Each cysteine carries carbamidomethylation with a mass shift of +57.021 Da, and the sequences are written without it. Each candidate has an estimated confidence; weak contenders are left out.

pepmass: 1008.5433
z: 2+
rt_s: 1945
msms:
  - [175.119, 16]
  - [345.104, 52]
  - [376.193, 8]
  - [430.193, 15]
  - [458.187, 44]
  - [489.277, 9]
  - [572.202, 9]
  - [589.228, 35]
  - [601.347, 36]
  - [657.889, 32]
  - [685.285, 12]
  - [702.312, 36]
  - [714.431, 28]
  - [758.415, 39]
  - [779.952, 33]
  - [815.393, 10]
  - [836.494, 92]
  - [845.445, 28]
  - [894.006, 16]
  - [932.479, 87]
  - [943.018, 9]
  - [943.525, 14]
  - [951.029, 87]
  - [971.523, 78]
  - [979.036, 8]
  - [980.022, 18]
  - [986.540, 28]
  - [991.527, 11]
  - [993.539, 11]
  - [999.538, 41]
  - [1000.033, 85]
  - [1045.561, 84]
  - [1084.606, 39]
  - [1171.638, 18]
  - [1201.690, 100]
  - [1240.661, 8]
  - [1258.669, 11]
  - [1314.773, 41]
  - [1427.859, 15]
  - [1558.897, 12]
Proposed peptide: QPFSPISLTLSSKANVANAA
Confidence: 0.60
Other contenders: none of these - 0.40
Precursor neutral mass: 2015.072 Da
Assigned peaks:
932.479 y10
1000.033 prec-NH3++
1045.561 y11
971.523 b9
999.538 prec-H2O++
758.415 y8
1084.606 b10
845.445 y9
1171.638 b11
943.525 a9
1258.669 b12
1240.661 b12-H2O

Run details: The sample: material: biological traces on historical clothing; extract: SDS-PAGE single band, trypsin digest. The digest was prepared with trypsin. Instrument of acquisition: Orbitrap Astral.